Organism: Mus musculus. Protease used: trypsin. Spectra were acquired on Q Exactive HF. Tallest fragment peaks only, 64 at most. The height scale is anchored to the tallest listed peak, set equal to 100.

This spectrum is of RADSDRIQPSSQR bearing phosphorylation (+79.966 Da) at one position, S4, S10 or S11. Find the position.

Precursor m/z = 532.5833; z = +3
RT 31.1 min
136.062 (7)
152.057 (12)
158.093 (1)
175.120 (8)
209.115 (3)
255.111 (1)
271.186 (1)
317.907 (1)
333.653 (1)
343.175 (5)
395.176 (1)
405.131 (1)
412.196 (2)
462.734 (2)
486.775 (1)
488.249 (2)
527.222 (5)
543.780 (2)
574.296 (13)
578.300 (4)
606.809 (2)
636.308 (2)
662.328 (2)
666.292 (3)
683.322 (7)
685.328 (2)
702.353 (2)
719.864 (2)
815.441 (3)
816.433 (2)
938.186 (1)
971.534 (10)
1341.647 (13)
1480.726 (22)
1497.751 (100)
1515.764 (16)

The modified site is S4, giving RADS[Phospho]DRIQPSSQR. When tested against y5 at 574.296, y7 at 815.441 and y8 at 971.534, the placement at S4 holds and the placement at S10 does not. y5 at 574.296, y7 at 815.441 and y8 at 971.534: consistent with S4, not with S11.

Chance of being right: 0.99
Interpreted peaks: 1341.647 is y12-H3PO4, 574.296 is y5, 971.534 is y8, 175.120 is y1, 683.322 is b6-H3PO4, 527.222 is b5-H3PO4, 343.175 is b3, 578.300 is y10-H3PO4 2+, 815.441 is y7, 685.328 is y6-NH3, 702.353 is y6, 412.196 is b4-H3PO4, 462.734 is b8-H3PO4 2+, 662.328 is b12-H3PO4 2+, 543.780 is y9 2+, 158.093 is y1-NH3